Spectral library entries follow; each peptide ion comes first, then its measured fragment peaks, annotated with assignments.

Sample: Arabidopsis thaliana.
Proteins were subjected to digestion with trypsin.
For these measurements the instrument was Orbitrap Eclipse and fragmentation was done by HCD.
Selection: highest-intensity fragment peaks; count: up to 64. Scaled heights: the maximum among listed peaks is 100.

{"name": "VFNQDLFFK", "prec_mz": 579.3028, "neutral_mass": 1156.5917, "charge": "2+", "peak_list": [[86.096, 8, "immonium L/I"], [110.071, 4], [120.080, 100, "immonium F"], [129.102, 7, "y1-18"], [130.065, 7], [130.085, 6, "y1-17"], [132.079, 4], [147.112, 12, "y1"], [159.091, 15], [170.059, 5], [175.118, 9], [186.127, 7], [187.086, 6], [213.138, 5], [217.098, 3], [219.149, 88, "a2"], [235.020, 4], [241.133, 16], [243.108, 10, "internal NQ"], [247.144, 21, "b2"], [251.149, 5], [258.160, 30], [261.160, 4, "internal LF"], [262.119, 8, "internal FN"], [286.156, 5], [289.136, 5], [294.181, 23, "y2"], [341.108, 4], [341.219, 5], [358.136, 17, "internal NQD"], [361.188, 4, "b3"], [373.208, 4], [376.190, 4, "internal DLF"], [438.715, 5], [441.251, 26, "y3"], [454.195, 5], [471.222, 14, "internal NQDL"], [485.281, 6], [487.218, 4], [504.247, 3, "internal QDLF"], [505.204, 3, "internal FNQD"], [554.336, 16, "y4"], [573.271, 4], [601.264, 4], [618.292, 8], [669.365, 17, "y5"], [765.351, 4], [779.412, 4, "y6-18"], [780.397, 9, "y6-17"], [797.423, 17, "y6"], [799.361, 4], [800.363, 8], [823.395, 7], [844.950, 3], [870.398, 16], [871.400, 44], [894.437, 14, "y7-17"], [911.467, 77, "y7"], [922.428, 5], [970.465, 8], [984.402, 4], [1041.503, 6, "y8-17"], [1042.521, 6], [1058.536, 22, "y8"]]}
Est. probability: 99%